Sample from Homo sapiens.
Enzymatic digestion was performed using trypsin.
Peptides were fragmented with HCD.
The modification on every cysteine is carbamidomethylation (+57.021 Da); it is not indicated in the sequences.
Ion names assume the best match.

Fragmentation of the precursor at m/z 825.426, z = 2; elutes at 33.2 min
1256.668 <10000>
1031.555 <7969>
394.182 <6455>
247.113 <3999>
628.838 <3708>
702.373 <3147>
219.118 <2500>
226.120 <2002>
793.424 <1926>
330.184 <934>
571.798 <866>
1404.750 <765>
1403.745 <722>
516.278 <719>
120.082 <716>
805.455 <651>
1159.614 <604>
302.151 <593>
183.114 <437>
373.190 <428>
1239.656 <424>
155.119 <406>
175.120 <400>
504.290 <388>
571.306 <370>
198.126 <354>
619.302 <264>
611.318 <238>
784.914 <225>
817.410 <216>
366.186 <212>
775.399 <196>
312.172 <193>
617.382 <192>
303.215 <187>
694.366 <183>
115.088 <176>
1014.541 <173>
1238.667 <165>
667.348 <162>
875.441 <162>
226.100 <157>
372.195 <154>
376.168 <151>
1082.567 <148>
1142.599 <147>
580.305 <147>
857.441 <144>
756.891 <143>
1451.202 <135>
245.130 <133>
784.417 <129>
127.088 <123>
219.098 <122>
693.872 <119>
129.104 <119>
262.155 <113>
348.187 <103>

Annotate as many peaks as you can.
| m/z | ion |
|---|---|
| 175.120 | y1 +R |
| 303.215 | y2 +K |
| 504.290 | y4 +SN |
| 617.382 | y5 +L |
| 805.455 | y7 +ST |
| 1031.555 | y9 +PE |
| 516.278 | y9++ |
| 1159.614 | y10 +Q |
| 580.305 | y10++ |
| 1256.668 | y11 +P |
| 628.838 | y11++ |
| 1403.745 | y12 +F |
| 702.373 | y12++ |
| 247.113 | b2 +M(+15.99)V |
| 394.182 | b3 +F |
| 619.302 | b5 +PQ |
| 1014.541 | y9-NH3 |
| 1142.599 | y10-NH3 |
| 571.306 | y10-H2O++ |
| 571.798 | y10-NH3++ |
| 1238.667 | y11-H2O |
| 183.114 | b2-CH4SO |
| 330.184 | b3-CH4SO |
| 376.168 | b3-H2O |
| 219.118 | a2 |
| 366.186 | a3 |
| 793.424 | prec-CH4SO++ |
| 198.126 | internal-PQ-CO |
| 226.120 | internal-PQ |
| 245.130 | internal-FP |
| 373.190 | internal-FPQ |
| 120.082 | imm F |
| 1404.750 | y12 M+1 |

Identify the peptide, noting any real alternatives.
M(+15.99)VFPQPESTLSNKR
How sure: confident, 99%

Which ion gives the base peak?
m/z 1256.668 is y11: the last 11 residues (PQPESTLSNKR), charge 1+.

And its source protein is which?
PHD finger protein 20-like protein 1 (PHF20L1, A8MW92), residues 250 to 263.

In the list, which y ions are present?
y1, y2, y4, y5, y7, y9, y10, y11 and y12.